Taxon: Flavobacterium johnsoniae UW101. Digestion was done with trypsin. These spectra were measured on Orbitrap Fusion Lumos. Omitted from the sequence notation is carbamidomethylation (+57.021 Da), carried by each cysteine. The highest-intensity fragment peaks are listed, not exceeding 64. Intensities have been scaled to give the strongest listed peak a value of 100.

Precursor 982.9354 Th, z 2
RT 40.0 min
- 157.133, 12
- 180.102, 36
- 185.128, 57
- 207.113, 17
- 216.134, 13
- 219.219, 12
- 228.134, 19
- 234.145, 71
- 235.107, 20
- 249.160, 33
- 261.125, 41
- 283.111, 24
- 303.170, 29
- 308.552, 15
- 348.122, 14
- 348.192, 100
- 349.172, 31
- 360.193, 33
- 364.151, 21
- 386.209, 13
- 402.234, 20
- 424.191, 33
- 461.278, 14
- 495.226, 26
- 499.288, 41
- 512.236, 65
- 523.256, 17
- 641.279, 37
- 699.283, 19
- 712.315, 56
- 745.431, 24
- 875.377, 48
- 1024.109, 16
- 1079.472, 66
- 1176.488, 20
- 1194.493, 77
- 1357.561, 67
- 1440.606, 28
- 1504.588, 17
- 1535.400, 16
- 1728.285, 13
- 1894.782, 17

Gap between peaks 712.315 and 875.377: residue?
The spacing of 163.062 matches tyrosine (Y), whose residue mass is 163.063.

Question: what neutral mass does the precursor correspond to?
Evaluating 2 × (m/z − 1.00728) gives 1963.856 Da.

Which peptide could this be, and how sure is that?
IAYLM[+15.9949]YN[+0.9840]GFYAEYDSK
Assignment confidence: 99%
Other possibilities: none close

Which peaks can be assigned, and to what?
157.133  a2
185.128  b2
207.113  int. AY-CO
216.134  y2-H2O
234.145  y2
235.107  int. AY
261.125  int. LM[+15.9949]
348.192  b3
349.172  y3
364.151  int. YAE
424.191  int. YLM[+15.9949]
461.278  b4
495.226  int. AYLM[+15.9949]
512.236  y4
641.279  y5
712.315  y6
875.377  y7
1079.472  y9
1176.488  y10-H2O
1194.493  y10
1357.561  y11
1504.588  y12

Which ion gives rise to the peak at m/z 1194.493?
The peak at m/z 1194.493 is the ion y10, which here means the last 10 residues (NGFYAEYDSK), charge 1+.